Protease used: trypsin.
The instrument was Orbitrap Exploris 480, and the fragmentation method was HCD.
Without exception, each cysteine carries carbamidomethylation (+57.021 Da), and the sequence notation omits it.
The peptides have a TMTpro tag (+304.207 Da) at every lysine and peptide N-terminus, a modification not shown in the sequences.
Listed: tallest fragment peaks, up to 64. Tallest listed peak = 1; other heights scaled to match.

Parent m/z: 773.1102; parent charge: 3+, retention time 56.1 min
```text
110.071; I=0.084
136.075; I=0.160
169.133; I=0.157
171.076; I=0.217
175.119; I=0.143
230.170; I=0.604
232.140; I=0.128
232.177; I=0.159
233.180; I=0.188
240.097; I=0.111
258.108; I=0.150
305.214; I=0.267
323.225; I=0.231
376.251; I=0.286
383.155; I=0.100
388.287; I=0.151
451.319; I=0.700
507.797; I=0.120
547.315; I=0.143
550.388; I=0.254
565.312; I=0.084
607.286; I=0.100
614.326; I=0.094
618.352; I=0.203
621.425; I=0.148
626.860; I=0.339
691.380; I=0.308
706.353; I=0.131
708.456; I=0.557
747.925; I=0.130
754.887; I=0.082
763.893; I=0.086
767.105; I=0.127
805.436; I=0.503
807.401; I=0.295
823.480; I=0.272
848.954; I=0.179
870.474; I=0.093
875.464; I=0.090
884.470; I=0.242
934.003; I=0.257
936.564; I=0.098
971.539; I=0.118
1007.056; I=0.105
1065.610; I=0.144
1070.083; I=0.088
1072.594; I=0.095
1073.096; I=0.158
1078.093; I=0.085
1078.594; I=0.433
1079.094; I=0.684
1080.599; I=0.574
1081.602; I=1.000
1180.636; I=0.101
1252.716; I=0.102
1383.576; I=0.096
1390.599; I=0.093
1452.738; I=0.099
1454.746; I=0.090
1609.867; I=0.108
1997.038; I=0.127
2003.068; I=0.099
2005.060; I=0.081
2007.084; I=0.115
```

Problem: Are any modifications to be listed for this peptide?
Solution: No, none to report.

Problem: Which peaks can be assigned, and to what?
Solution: 451.319 y1; 550.388 y2; 621.425 y3; 708.456 y4; 823.480 y5; 936.564 y6; 1065.610 y7; 1180.636 y8; 971.539 y13²⁺; 376.251 b1; 547.315 b3; 618.352 b4; 1252.716 b7; 626.860 b7²⁺; 691.380 b8²⁺; 747.925 b9²⁺; 1609.867 b10; 805.436 b10²⁺; 848.954 b11²⁺; 884.470 b12²⁺; 934.003 b13²⁺; 875.464 b12-H2O²⁺; 767.105 p-H2O³⁺; 305.214 whole tag

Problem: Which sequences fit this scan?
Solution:
* AGNASKDEIDSAVK (high)

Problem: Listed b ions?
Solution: b1, b3, b4, b7, b8, b9, b10, b11, b12 and b13.

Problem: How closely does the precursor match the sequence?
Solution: The calculated m/z equals 773.1108; accordingly, the error equals -0.8 ppm.